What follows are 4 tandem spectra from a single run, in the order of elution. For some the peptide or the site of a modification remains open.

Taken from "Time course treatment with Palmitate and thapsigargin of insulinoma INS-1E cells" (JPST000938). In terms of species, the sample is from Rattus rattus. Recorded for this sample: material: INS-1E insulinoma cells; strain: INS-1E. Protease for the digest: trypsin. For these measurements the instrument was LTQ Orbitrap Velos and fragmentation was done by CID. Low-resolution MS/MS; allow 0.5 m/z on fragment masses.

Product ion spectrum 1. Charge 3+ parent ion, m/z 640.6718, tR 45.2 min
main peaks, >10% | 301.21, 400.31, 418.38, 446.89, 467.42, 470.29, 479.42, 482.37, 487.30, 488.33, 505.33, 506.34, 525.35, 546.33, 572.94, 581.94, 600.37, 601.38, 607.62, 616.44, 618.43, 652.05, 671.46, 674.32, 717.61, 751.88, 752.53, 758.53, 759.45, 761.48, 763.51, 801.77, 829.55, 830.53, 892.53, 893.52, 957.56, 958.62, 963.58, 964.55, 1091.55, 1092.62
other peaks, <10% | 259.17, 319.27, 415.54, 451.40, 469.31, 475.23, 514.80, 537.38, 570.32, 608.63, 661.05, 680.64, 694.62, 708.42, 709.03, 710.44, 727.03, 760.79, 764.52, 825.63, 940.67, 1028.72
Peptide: [iTRAQ8plex]-LSEEEAQASAISVGS[Dehydrated]R, low or [iTRAQ8plex]-LSEEEAQASAIS[Dehydrated]VGSR, very low or [iTRAQ8plex]-LSEEEAQAS[Dehydrated]AISVGSR, very low
Too few site-determining ions to place the modification firmly.
Fragment matches, assuming the first: y9 at 829.55; b10-H2O^2+ at 652.05; b8^2+ at 581.94; b5 at 892.53; y5 at 487.30; b2 at 505.33; b1 at 418.38; y6 at 600.37; y8 at 758.53; b6 at 963.58; b11^2+ at 717.61; b4 at 763.51; y10 at 957.56; y9 M+1 at 830.53; y4 at 400.31; y7 at 671.46; b5 M+1 at 893.52; b7 at 1091.55; y15^2+ at 751.88; y3 at 301.21; y6 M+1 at 601.38; b2 M+1 at 506.34; y8 M+1 at 759.45; y5 M+1 at 488.33; b6 M+1 at 964.55; y10^2+ at 479.42; y10 M+1 at 958.62; b3-H2O or b9-H2O^2+ at 616.44; y5-NH3 or y10-H2O^2+ at 470.29; b8-H2O^2+ at 572.94; b7 M+1 at 1092.62; y14^2+ or b11-H2O^2+ at 708.42; y9^2+ at 415.54; b10^2+ at 661.05; y5-H2O at 469.31; y11 at 1028.72; y11^2+ at 514.80; y12-H2O^2+ at 570.32; b4 M+1 at 764.52

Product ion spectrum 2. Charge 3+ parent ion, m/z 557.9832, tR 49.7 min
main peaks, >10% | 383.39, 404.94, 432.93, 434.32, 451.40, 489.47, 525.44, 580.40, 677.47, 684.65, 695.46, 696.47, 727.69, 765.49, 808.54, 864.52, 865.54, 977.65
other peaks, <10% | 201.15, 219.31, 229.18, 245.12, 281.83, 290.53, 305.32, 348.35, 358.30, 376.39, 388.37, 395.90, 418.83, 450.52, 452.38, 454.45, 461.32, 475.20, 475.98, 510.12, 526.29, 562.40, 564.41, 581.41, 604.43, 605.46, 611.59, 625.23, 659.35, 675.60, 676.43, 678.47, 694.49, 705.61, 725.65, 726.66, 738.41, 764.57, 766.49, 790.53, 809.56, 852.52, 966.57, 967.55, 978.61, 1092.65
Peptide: [iTRAQ8plex]-ELW[Dioxidation]VIDEK[iTRAQ8plex], high
Fragment matches: y3 at 695.46; b4 at 864.52; b4^2+ at 432.93; y1 at 451.40; b5^2+ at 489.47; b3 at 765.49; y2 at 580.40; b3^2+ at 383.39; y4 at 808.54; b4 M+1 at 865.54; b5 at 977.65; b1 at 434.32; y3 M+1 at 696.47; y4^2+ at 404.94; y3-H2O at 677.47; y3^2+ at 348.35; b3 M+1 at 766.49; b5 M+1 at 978.61; y1 M+1 at 452.38; y4 M+1 at 809.56; y4-H2O at 790.53; y2-H2O at 562.40; y2 M+1 at 581.41; b6 at 1092.65; y5^2+ at 454.45

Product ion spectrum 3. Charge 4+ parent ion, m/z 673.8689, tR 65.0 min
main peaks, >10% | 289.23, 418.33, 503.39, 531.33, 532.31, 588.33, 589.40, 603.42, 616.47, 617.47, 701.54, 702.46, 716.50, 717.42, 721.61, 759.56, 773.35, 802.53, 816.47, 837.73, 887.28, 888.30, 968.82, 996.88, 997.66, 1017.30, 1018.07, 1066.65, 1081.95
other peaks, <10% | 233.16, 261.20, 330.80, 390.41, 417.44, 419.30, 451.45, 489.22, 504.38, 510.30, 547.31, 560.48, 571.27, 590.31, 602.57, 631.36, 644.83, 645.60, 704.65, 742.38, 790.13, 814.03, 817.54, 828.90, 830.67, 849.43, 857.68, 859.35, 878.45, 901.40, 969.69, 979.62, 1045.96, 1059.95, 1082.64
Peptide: [iTRAQ8plex]-LILP[Oxidation]YVELDLHSYDLGIENR, low
Fragment matches: y4 at 531.33; b1 or y3 at 418.33; y5 at 588.33; b14^2+ at 996.88; y15^2+ at 887.28; y12^2+ at 716.50; y14^2+ at 837.73; a3 at 616.47; y18^3+ at 721.61; a2 at 503.39; y5 M+1 at 589.40; y16^2+ at 968.82; y4 M+1 at 532.31; b16^2+ or y18^2+ at 1081.95; y13^2+ at 773.35; y7 at 816.47; y6 at 701.54; y2 at 289.23; y9 at 1066.65; y10^2+ at 602.57; a1 at 390.41; y7 M+1 at 817.54; b11^2+ at 814.03; y8 at 979.62; b12^2+ at 857.68; y5-NH3 at 571.27

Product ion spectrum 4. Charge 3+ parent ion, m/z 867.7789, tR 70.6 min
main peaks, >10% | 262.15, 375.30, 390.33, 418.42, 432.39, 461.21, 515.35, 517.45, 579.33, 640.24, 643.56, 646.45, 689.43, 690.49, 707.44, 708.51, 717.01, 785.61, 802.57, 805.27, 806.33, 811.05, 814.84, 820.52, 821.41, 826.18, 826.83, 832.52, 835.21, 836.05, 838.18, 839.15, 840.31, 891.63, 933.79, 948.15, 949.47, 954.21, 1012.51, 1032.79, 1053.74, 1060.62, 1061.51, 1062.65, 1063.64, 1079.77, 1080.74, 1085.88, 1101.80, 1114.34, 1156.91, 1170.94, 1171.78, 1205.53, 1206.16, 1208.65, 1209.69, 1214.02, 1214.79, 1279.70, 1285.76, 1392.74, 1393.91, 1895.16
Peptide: [iTRAQ8plex]-LVEC[Carbamidomethyl]GSLEALM[Dioxidation]ELLQM[Oxidation]GLSR, high
Fragment matches: b18^2+ at 1170.94; y6 at 707.44; b16^2+ at 1085.88; y7 at 820.52; b12^2+ at 835.21; y5 at 579.33; b17^2+ at 1114.34; y4 at 432.39; b14^2+ at 948.15; b13^2+ at 891.63; y8 at 933.79; y2 at 262.15; b3 at 646.45; y12-NH3 at 1392.74; y9 at 1062.65; y6-NH3 at 690.49; y6 M+1 at 708.51; y12-NH3 M+1 at 1393.91; y7 M+1 at 821.41; b15^2+ at 1012.51; y10-NH3 at 1208.65; b2 at 517.45; y7-H2O at 802.57; a1 at 390.33; y14^2+ at 826.83; y3 at 375.30; b14 at 1895.16; b1 at 418.42